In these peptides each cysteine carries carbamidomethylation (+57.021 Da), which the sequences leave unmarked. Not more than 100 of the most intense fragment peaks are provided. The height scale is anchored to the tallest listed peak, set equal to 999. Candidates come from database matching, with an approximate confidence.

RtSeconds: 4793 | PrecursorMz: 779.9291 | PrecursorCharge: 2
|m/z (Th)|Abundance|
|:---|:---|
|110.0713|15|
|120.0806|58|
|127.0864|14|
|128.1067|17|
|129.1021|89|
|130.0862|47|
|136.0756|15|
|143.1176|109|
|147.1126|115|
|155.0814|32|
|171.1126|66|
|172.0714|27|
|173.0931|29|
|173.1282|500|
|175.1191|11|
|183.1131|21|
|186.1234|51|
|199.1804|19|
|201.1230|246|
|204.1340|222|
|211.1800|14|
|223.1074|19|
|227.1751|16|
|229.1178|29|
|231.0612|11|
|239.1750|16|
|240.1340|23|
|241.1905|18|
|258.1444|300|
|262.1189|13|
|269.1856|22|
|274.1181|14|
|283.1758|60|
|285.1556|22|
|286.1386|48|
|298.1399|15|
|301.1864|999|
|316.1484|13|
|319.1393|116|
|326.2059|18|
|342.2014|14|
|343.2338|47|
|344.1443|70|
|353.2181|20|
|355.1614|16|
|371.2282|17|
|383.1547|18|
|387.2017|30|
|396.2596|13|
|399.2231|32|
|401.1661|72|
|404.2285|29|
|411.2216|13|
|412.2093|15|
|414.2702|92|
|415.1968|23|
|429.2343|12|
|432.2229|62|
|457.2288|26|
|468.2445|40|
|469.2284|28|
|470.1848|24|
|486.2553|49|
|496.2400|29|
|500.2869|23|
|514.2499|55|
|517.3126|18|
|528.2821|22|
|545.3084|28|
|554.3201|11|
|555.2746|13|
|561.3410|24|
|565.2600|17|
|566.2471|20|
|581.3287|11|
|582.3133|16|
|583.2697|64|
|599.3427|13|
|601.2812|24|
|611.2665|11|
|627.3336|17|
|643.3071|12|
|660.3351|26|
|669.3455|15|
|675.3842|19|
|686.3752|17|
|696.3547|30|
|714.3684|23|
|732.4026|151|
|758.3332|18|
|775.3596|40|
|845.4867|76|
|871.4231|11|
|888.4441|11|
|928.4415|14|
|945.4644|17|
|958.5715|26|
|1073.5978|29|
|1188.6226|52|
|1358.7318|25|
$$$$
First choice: SLGLDDLIGNFLPGK
Posterior probability: 99%
PTMs: none
Formula: C71H115N17O22
Monoisotopic mass: 1557.8403 Da
Error: +2.2 ppm
Share of listed intensity explained: 83%
Bonds covered: 13 of 14
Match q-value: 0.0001
Taxon: Escherichia coli
Neutral mass: 1557.844 Da
Order taken from the database: S1-L2
Peaks accounted for: 120.0806 is F immonium, 127.0864 is PG-CO internal, 129.1021 is y1-H2O, 130.0862 is y1-NH3, 143.1176 is LG-CO internal, 147.1126 is y1, 155.0814 is PG internal, 171.1126 is LG internal, 172.0714 is GN internal, 173.1282 is a2, 183.1131 is b2-H2O, 186.1234 is y2-H2O, 199.1804 is LI-CO internal, 201.1230 is b2, 204.1340 is y2, 227.1751 is LI internal, 229.1178 is LD internal, 231.0612 is DD internal, 240.1340 is b3-H2O, 258.1444 is b3, 262.1189 is NF internal, 283.1758 is y3-H2O, 285.1556 is IGN internal, 286.1386 is GLD internal, 301.1864 is y3, 319.1393 is GNF internal, 342.2014 is DLI internal, 343.2338 is a4, 344.1443 is LDD internal, 353.2181 is b4-H2O, 371.2282 is b4, 396.2596 is y4-H2O, 399.2231 is LGLD internal, 401.1661 is GLDD internal, 414.2702 is y4, 432.2229 is IGNF internal, 457.2288 is LDDL internal, 468.2445 is b5-H2O, 486.2553 is b5, 561.3410 is y5, 583.2697 is b6-H2O, 601.2812 is b6, 675.3842 is y6, 686.3752 is a7, 696.3547 is b7-H2O, 714.3684 is b7, 732.4026 is y7, 845.4867 is y8, 958.5715 is y9, 1073.5978 is y10, 1188.6226 is y11, 1358.7318 is y13

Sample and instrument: The sample originates from Escherichia coli. Proteolytic enzyme: trypsin. The mass spectrometer used was Q Exactive, with HCD as the fragmentation method.